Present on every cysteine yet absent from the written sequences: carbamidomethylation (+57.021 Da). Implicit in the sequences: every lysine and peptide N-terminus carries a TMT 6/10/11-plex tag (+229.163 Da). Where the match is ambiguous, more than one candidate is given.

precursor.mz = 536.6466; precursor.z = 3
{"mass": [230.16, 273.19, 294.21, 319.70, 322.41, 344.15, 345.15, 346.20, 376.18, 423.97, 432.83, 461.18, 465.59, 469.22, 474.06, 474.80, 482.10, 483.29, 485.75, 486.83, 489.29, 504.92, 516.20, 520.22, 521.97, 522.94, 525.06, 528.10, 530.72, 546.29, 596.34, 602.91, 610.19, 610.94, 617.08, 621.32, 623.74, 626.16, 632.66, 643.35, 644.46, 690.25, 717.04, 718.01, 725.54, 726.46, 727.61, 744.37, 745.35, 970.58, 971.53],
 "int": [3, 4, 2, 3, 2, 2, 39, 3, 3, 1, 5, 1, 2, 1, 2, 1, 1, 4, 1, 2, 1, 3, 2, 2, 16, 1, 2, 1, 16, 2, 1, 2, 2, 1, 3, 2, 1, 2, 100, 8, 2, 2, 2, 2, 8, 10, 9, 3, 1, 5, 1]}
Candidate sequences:
- DHRPETPGIK	0.99
Formula: C65[13C]8H120N18[15N]2O20; Calculated monoisotopic mass: 1606.9197 Da; Precursor mass error: -1.1 ppm; Intensity explained: 68%; Bonds covered: 5 of 9; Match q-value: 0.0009; Taxon: Mus musculus; Order not shown by the fragments: H2-R3, P4-E5, P7-I9
Assigned peaks:
b3^2: 319.70
b1: 345.15
y1: 376.18
b5^2: 432.83
b6^2: 483.29
precursor-18^3: 530.72
y9^2: 632.66
y4: 643.35
y4 iso1: 644.46
y5-18: 726.46
y5: 744.37
y5 iso1: 745.35
y7: 970.58
y7 iso1: 971.53

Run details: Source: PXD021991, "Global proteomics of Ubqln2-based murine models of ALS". The study covers Homo sapiens and Mus musculus. Cleavage enzyme: trypsin. Fragment ions were generated by CID. Fragment tolerance: 0.5 m/z.